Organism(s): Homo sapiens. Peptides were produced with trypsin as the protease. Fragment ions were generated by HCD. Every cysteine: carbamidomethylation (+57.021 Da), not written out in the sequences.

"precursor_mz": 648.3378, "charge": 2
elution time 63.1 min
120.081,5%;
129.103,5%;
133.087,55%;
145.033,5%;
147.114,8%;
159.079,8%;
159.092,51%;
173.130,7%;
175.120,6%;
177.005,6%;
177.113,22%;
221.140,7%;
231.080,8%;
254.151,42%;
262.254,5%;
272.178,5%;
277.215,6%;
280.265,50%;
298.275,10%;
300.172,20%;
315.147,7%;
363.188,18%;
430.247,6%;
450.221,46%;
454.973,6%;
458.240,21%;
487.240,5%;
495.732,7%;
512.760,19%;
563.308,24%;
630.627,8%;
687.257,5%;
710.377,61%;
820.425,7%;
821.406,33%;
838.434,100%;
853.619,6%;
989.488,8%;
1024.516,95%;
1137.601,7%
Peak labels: 147.114 is y1 +K; 363.188 is y3 +SE; 450.221 is y4 +S; 563.308 is y5 +L; 710.377 is y6 +F; 838.434 is y7 +Q; 1024.516 is y8 +W; 512.760 is y8++; 1137.601 is y9 +L; 159.079 is b2 +AS; 458.240 is b4 +LW; 129.103 is y1-H2O; 820.425 is y7-H2O; 821.406 is y7-NH3; 254.151 is b3-H2O; 430.247 is a4; 272.178 is internal LW-CO; 300.172 is internal LW; 315.147 is internal WQ; 120.081 is imm(F); 159.092 is imm(W)
First choice: ASLWQFLSSEK
Estimated confidence: almost certain, 99%
Could also be: nothing close
Calculated mass: 1294.6558 Da; Error: +4.1 ppm; Share of listed intensity explained: 72%; Neutral mass: 1294.661 Da